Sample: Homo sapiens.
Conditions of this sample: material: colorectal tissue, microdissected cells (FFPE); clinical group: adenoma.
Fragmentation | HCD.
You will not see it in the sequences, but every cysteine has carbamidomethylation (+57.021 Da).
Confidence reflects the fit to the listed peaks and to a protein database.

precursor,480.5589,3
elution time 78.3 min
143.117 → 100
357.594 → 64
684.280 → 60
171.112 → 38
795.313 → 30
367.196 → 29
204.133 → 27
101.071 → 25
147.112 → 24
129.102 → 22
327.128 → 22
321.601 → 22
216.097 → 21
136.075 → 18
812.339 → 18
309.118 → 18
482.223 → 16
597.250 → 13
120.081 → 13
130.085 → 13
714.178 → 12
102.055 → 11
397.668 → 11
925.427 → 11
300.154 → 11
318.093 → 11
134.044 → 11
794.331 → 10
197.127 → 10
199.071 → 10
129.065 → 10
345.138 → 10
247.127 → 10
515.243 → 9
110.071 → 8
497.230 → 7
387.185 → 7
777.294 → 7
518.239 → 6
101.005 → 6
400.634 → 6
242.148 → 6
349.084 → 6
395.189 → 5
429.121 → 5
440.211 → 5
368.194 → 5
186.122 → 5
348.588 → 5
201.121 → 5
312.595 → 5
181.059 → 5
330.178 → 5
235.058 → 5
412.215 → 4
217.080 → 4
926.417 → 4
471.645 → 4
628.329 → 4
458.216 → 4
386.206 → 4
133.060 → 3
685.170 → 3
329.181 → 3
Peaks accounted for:
143.117 a2
684.280 y6
171.112 b2
795.313 y7-17
367.196 y3
204.133 y2
101.071 imm. Q
147.112 y1
129.102 y1-18
327.128 internal ESQ-18
216.097 internal SQ
136.075 imm. Y
812.339 y7
482.223 y4
597.250 y5
130.085 y1-17
102.055 imm. E
397.668 y7-18^2
925.427 y8
300.154 b3
318.093 internal SDD
794.331 y7-18
199.071 internal ES-18
345.138 internal ESQ
515.243 b5
497.230 b5-18
387.185 b4
518.239 y9-18^2
242.148 internal QI
186.122 y2-18
217.080 internal ES
628.329 b6
329.181 internal SQI
Rank 1: GLESQIQSDDYGK
Conf.: confident, 99%
Modified residues: none
Formula: C60H94N16O25
Calculated mass: 1438.6576 Da
Intensity explained: 69%
Backbone bonds with an ion: 11 of 12
Taxon: Homo sapiens
Observed mass: 1438.655 Da
Residues whose order the peaks leave open: G1-L2